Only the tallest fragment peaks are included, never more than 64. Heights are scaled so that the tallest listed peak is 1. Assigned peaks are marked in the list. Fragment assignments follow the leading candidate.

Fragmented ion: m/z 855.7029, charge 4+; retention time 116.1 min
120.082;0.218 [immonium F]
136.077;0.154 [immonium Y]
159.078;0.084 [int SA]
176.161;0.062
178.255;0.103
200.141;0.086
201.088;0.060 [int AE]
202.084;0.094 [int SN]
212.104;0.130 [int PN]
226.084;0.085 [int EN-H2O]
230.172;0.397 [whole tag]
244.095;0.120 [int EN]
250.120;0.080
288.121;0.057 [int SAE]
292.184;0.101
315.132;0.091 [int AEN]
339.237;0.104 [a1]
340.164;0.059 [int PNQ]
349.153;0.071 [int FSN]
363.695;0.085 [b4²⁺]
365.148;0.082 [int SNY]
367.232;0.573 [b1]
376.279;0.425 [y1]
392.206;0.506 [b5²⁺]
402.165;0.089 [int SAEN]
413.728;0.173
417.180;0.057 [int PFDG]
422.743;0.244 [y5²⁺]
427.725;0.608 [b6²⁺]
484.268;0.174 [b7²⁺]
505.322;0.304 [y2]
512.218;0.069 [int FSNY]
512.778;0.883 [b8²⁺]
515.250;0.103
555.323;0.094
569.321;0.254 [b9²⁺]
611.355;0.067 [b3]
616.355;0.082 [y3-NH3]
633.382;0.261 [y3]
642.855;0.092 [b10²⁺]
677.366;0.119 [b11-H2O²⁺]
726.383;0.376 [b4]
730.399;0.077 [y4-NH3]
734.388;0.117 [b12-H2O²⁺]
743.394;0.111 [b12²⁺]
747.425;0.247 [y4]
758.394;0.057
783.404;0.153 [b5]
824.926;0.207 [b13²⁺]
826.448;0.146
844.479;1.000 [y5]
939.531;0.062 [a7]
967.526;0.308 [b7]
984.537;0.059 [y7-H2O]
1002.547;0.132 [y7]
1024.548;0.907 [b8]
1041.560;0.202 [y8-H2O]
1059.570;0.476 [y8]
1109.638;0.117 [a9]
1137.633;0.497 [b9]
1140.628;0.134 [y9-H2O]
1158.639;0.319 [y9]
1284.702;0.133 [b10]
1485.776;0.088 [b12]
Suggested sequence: (tmt)-HPFDGALGIFSNYVSAENIVGGTPNQEK(tmt), probability 99%
Precursor mass error: +7.6 ppm; Matched intensity: 93%; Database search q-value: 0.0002; From protein: Reductive dehalogenase (Dhaf_0713, B8FVZ1); Residues: 132-159; Precursor neutral mass: 3418.782 Da

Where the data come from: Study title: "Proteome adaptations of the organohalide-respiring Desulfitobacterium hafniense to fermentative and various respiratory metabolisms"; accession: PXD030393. Species sampled: Desulfitobacterium hafniense DCB-2. Conditions of this sample: strain: DCB-2; material: cells; extract: OFF-Gel peptide fraction; fraction: 02. Proteins were digested with trypsin. Data were collected with HCD fragmentation on Orbitrap Fusion Lumos.